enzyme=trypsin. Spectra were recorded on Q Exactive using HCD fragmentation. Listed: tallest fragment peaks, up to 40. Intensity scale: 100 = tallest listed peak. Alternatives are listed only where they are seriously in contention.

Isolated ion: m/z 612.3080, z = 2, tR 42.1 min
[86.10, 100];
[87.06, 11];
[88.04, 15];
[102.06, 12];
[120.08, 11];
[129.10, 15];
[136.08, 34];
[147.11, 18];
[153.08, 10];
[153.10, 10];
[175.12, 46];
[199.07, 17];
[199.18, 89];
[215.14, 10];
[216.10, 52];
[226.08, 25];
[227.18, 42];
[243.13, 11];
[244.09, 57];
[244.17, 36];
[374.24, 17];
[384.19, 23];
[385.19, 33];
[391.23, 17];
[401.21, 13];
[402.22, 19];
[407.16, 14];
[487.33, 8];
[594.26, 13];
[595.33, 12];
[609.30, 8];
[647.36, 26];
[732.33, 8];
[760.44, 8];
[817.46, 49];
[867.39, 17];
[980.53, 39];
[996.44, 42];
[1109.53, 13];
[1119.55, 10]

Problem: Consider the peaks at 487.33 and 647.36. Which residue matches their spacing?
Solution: The match is cysteine (C) with carbamidomethylation: gap 160.03, residue mass 160.03.

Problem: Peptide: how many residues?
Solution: A total of 10 residues.

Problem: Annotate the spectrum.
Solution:
imm L/I 86.10
a(1) 87.06
imm E 102.06
y(1)-H2O 129.10
imm Y 136.08
y(1) 147.11
a(2) 216.10
b(2)-H2O 226.08
b(2) 244.09
y(3) 374.24
b(3) 407.16
y(4) 487.33
y(5) 647.36
y(6) 760.44
y(7) 817.46
y(8) 980.53

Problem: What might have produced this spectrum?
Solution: NEYGLC[+57.0215]INIK (high)